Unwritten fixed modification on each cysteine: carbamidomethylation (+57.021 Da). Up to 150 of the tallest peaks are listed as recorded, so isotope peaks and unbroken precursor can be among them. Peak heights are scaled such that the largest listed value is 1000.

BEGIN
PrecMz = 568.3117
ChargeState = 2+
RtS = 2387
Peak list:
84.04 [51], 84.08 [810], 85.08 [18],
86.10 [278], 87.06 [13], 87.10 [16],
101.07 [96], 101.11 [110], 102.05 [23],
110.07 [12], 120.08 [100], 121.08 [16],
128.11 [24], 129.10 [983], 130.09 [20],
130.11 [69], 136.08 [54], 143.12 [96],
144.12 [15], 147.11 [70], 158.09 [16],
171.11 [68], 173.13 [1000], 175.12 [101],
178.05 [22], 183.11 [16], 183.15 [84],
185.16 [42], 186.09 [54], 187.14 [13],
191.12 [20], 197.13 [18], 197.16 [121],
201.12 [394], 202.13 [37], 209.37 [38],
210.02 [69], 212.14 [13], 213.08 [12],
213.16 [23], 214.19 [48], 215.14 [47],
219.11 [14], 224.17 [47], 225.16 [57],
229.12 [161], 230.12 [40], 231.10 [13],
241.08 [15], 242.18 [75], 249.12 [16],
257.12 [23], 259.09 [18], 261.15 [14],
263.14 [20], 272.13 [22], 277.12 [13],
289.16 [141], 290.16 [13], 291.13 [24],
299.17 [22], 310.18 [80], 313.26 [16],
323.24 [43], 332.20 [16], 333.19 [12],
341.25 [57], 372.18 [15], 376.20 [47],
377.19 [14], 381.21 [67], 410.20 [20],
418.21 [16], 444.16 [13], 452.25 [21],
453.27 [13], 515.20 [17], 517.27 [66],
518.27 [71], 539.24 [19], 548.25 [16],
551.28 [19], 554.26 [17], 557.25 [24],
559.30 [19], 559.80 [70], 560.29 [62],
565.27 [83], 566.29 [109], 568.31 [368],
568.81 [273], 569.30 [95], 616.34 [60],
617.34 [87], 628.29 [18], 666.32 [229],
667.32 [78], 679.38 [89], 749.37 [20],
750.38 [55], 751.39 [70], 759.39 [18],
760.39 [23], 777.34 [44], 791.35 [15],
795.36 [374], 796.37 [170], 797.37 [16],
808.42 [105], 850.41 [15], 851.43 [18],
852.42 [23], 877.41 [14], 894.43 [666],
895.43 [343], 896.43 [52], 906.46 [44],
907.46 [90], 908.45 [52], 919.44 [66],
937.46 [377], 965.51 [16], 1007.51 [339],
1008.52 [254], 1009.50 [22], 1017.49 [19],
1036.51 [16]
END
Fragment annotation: 175.12: y1 +R, 289.16: y2 +N, 418.21: y3 +E, 565.27: y4 +F, 666.32: y5 +T, 795.36: y6 +E, 894.43: y7 +V, 1007.51: y8 +L, 242.18: b2 +KL, 341.25: b3 +V, 158.09: y1-NH3, 272.13: y2-NH3, 548.25: y4-NH3, 777.34: y6-H2O, 877.41: y7-NH3, 224.17: b2-H2O, 225.16: b2-NH3, 323.24: b3-H2O, 453.27: b4-NH3, 101.11: a1, 214.19: a2, 313.26: a3, 559.30: precursor-H2O++, 568.31: precursor++, 84.04: immonium E-H2O, 84.08: immonium K-NH3, 86.10: immonium L/I, 87.06: immonium N, 102.05: immonium E, 120.08: immonium F, 85.08: immonium K-NH3 iso1, 87.10: immonium L/I iso1, 121.08: immonium F iso1, 568.81: precursor++ iso1, 667.32: y5 iso1, 796.37: y6 iso1, 797.37: y6 iso2, 895.43: y7 iso1, 896.43: y7 iso2, 1008.52: y8 iso1
Best match: KLVETFENR (99%)
Theoretical neutral mass: 1134.6033 Da | Matched intensity: 47% | Cleavages seen: 8 of 8 | Source protein: Primosomal protein (RAM_04410, A0A9R0U695) | Location: 411-419 | Protein's organism: Amycolatopsis mediterranei | Order not shown by the fragments: none

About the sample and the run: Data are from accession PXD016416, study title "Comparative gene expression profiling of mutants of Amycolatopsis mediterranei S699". Sample species: Amycolatopsis mediterranei S699. Sample conditions: material: cells. Proteolysis: trypsin. MS used: Q Exactive.